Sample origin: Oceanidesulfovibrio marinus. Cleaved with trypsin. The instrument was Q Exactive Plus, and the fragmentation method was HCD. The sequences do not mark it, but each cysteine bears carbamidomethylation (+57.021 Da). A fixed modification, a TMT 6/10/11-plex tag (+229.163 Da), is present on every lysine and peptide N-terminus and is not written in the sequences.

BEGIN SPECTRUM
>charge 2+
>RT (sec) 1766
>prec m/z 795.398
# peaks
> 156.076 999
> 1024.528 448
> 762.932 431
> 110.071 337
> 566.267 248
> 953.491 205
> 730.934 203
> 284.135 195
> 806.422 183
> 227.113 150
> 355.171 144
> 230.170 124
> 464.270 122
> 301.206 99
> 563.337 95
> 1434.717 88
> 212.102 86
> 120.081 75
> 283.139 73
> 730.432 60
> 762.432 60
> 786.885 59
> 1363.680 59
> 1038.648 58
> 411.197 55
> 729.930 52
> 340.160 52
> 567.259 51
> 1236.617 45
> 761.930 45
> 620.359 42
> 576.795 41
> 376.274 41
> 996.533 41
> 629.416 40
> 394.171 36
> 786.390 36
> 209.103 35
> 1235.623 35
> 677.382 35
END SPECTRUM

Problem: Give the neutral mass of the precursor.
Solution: 1588.781 Da, calculated as (m/z − 1.00728) × 2.

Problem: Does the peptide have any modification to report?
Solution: Nope.

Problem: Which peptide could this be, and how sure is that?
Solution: AYVGGEFAPNAGAH
Estimated probability: 99%

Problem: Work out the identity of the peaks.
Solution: 110.071 imm(H), 120.081 imm(F), 156.076 y1, 209.103 y2-H2O, 212.102 internal PN, 227.113 y2, 230.170 whole tag, 283.139 internal APN, 284.135 y3, 301.206 b1, 340.160 internal PNAG, 355.171 y4, 411.197 internal PNAGA, 464.270 b2, 563.337 b3, 566.267 y6, 620.359 b4, 677.382 b5, 786.390 p-H2O²⁺, 786.885 p-NH3²⁺, 806.422 b6, 953.491 b7, 996.533 a8, 1024.528 b8, 1235.623 b10, 1236.617 b10 isotope, 1363.680 b12, 1434.717 b13

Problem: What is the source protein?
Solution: Dissimilatory-type sulfite reductase subunit alpha (dsrA, A0A6P1ZMT0), residues 253 to 266.